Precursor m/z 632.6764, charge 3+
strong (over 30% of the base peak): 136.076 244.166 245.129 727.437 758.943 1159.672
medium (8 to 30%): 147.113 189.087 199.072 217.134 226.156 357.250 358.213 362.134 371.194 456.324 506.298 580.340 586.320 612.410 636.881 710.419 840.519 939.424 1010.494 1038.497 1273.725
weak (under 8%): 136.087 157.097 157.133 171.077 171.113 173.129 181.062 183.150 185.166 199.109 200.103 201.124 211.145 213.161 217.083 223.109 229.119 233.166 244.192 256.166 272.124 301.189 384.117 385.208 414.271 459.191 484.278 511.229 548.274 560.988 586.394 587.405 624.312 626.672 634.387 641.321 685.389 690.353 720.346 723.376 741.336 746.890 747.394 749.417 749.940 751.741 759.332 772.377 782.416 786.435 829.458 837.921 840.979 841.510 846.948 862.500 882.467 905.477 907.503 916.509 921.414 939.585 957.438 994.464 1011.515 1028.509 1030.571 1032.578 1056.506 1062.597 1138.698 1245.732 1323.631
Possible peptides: unknown
Neutral mass: 1895.007 Da

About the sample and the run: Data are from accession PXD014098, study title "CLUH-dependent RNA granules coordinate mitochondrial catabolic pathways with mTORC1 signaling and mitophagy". Source species: Mus musculus. The sample: material: primary hepatocytes; genotype: liver-specific Cluh knockout. The protein sample was treated with trypsin for digestion. The peptide ions were fragmented by HCD; the mass spectrometer was Q Exactive.